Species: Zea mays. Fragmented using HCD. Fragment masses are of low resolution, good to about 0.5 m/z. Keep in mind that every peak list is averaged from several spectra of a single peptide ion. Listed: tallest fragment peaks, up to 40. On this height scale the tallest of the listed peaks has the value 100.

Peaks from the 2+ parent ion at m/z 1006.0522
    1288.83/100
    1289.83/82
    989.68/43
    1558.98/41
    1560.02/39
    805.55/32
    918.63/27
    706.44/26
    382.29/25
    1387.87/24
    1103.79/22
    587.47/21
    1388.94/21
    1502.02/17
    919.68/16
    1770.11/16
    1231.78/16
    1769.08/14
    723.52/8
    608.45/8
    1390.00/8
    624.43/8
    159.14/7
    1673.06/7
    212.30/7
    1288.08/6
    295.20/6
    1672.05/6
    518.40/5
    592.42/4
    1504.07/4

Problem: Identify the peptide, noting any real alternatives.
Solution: {"QNPLGNVGELALAFGELLR": "99%"}

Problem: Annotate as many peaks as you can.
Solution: 587.47 -> y5, 624.43 -> b6, 706.44 -> b7-NH3, 723.52 -> b7, 805.55 -> y7, 918.63 -> y8, 919.68 -> y8 isotope, 989.68 -> y9, 1231.78 -> y11, 1288.83 -> y12, 1289.83 -> y12 isotope, 1387.87 -> y13, 1388.94 -> y13 isotope, 1502.02 -> y14, 1558.98 -> y15, 1560.02 -> y15 isotope, 1672.05 -> y16, 1673.06 -> y16 isotope, 1769.08 -> y17, 1770.11 -> y17 isotope

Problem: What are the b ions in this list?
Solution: b6 and b7.